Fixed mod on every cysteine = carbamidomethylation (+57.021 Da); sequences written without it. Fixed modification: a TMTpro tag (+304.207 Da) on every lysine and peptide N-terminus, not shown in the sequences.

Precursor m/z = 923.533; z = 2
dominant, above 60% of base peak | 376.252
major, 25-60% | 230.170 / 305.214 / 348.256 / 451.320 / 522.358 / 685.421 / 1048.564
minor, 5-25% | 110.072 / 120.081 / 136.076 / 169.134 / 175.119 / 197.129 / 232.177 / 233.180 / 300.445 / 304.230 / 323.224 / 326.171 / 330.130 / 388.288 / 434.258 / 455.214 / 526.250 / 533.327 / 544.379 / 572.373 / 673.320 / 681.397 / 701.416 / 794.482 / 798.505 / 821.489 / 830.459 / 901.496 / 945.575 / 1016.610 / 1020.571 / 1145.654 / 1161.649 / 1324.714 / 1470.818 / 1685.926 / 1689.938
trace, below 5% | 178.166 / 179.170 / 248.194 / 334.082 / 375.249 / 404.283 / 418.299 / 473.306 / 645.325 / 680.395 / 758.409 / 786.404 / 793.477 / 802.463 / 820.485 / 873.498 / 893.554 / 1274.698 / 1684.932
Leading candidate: APVEEAFLYAK
Confidence: 0.99
PTMs: only the fixed ones; Calculated monoisotopic mass: 1845.0533 Da; Intensity explained: 77%; Cleavages seen: 10 of 10; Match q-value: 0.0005; Species: Homo sapiens; Residues whose order the peaks leave open: none
Peak assignments: 120.081 (imm F), 136.076 (imm Y), 169.134 (internal-PV-CO), 197.129 (internal-PV), 305.214 (tag ion), 326.171 (internal-PVE), 330.130 (internal-EEA), 348.256 (a1), 376.252 (b1), 451.320 (y1), 455.214 (internal-PVEE), 473.306 (b2), 522.358 (y2), 526.250 (internal-PVEEA), 544.379 (a3), 572.373 (b3), 673.320 (internal-PVEEAF), 685.421 (y3), 701.416 (b4), 798.505 (y4), 802.463 (a5), 830.459 (b5), 873.498 (a6), 901.496 (b6), 945.575 (y5), 1016.610 (y6), 1020.571 (a7), 1048.564 (b7), 1145.654 (y7), 1161.649 (b8), 1274.698 (y8), 1324.714 (b9), 1470.818 (y10)

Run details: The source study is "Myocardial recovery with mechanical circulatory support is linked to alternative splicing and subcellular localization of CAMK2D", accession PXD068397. Sample origin: Homo sapiens. Digestion: trypsin. Source instrument: Q Exactive HF-X. Processing: isotope clusters collapsed and converted to charge 1; other peaks left as measured.